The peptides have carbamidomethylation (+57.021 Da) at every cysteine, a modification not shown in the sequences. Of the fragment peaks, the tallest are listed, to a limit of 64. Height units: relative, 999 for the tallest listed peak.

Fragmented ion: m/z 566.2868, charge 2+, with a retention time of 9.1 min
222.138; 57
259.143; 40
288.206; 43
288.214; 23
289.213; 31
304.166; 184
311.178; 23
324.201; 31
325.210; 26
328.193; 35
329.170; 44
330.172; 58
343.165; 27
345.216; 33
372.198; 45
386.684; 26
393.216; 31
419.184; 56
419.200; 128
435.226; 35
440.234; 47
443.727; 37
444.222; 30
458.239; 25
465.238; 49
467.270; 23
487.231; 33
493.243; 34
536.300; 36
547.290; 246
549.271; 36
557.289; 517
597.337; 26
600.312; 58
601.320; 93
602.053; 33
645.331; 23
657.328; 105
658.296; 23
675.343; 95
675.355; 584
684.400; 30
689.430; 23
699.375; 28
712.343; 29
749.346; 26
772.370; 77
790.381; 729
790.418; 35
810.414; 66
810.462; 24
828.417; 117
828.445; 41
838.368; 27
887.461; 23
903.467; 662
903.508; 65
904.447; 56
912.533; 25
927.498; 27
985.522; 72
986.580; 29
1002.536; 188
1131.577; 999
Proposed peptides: {"EVLDQKDER": "secure"}
Elemental formula: C46H78N14O19 | Precursor error: +2.0 ppm | Source protein: ABC transporter E family member 2 (ABCE2, Q8LPJ4) | Protein's organism: Arabidopsis thaliana | Observed mass: 1130.559 Da | Termini: one end was not made by the enzyme
Annotation: 304.166 [y2 +ER], 419.200 [y3 +D], 547.290 [y4 +K], 675.343 [y5 +Q], 790.381 [y6 +D], 903.467 [y7 +L], 1002.536 [y8 +V], 828.417 [b7], 329.170 [y5-H2O^2+], 772.370 [y6-H2O], 386.684 [y6-H2O^2+], 443.727 [y7-NH3^2+], 985.522 [y8-NH3], 324.201 [b3-H2O], 810.414 [b7-H2O], 557.289 [p-H2O^2+], 1131.577 [p], 328.193 [internal VLD]

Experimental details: The sample under study is from Arabidopsis thaliana. Recorded for this sample: material: seedlings; time: 10 days; extract: anti-GFP immunoprecipitation. The protein sample was treated with trypsin for digestion. Fragment spectra were generated by CID and measured on timsTOF Pro.